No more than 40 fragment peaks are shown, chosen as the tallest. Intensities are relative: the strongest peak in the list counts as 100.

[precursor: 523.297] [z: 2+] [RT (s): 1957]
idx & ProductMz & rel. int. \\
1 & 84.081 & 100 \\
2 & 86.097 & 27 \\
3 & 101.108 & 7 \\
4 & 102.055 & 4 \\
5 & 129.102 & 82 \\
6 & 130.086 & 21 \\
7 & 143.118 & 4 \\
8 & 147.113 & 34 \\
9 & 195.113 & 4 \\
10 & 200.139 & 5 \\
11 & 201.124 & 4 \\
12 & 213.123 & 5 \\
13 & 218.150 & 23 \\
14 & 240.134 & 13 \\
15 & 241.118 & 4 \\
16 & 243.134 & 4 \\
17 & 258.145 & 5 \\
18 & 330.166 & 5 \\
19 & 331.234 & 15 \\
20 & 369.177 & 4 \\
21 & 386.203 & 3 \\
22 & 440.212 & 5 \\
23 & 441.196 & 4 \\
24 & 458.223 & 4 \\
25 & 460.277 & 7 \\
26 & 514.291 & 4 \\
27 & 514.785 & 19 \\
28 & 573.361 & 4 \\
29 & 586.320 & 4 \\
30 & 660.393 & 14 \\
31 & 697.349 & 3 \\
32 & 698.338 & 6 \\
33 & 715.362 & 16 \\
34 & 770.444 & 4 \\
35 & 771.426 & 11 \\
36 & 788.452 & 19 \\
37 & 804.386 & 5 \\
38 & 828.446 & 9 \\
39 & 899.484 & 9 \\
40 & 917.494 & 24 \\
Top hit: KEQSLELAK 0.99
Mods: none | Chemical formula: C45H80N12O16 | Share of listed intensity explained: 95% | Cleavages seen: 8 of 8 | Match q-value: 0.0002 | From protein: TPR domain protein (PBR_1107, D8E017) | Position in protein: 204-212
Matched peaks:
ion	m/z
K-NH3 immonium	84.08
L/I immonium	86.10
a1	101.11
E immonium	102.06
y1-H2O	129.10
y1-NH3	130.09
y1	147.11
y2-H2O	200.14
y2-NH3	201.12
y2	218.15
b2-H2O	240.13
b2-NH3	241.12
internal LE	243.13
b2	258.15
internal SLE	330.17
y3	331.23
b3-NH3	369.18
b3	386.20
internal EQSL	458.22
y4	460.28
precursor-H2O^2+	514.29
precursor-NH3^2+	514.79
y5	573.36
b5	586.32
y6	660.39
b6-H2O	697.35
b6-NH3	698.34
b6	715.36
y7-H2O	770.44
y7-NH3	771.43
y7	788.45
b7	828.45
b8	899.48
y8	917.49

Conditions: The sample is from Segatella baroniae B14. Conditions of this sample: strain: B14; material: cells; medium: M2-B. Digestion protease: trypsin. Spectra from Q Exactive HF, fragmentation method HCD.